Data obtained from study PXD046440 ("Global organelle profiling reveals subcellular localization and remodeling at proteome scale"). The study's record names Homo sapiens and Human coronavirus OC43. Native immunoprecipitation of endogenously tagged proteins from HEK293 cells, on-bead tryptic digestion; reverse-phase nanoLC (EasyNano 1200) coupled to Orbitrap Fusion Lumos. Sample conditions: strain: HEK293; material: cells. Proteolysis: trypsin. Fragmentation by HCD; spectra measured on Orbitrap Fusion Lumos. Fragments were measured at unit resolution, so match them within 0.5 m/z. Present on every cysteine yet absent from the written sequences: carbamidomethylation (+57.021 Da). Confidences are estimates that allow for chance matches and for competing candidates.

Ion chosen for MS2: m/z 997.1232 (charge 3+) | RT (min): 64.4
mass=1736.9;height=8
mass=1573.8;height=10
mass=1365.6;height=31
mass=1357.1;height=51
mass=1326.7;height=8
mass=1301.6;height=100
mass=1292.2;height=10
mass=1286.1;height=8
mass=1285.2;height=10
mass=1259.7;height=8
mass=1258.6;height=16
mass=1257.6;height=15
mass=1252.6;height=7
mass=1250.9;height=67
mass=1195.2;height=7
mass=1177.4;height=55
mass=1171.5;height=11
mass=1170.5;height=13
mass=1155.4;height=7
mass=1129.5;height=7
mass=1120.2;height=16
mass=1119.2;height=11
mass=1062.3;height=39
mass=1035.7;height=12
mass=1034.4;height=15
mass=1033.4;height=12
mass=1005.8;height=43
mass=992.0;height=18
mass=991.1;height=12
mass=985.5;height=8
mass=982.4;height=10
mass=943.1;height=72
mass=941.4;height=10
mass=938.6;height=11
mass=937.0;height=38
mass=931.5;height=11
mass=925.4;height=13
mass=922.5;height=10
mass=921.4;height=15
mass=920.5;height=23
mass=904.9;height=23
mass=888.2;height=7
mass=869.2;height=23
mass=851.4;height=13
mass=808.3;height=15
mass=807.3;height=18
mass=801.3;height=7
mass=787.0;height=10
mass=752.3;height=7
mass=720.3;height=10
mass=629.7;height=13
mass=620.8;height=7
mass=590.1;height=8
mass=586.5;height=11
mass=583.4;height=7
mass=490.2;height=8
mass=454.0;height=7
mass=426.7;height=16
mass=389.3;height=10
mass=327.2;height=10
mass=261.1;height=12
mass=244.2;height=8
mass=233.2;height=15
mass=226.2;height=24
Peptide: not identified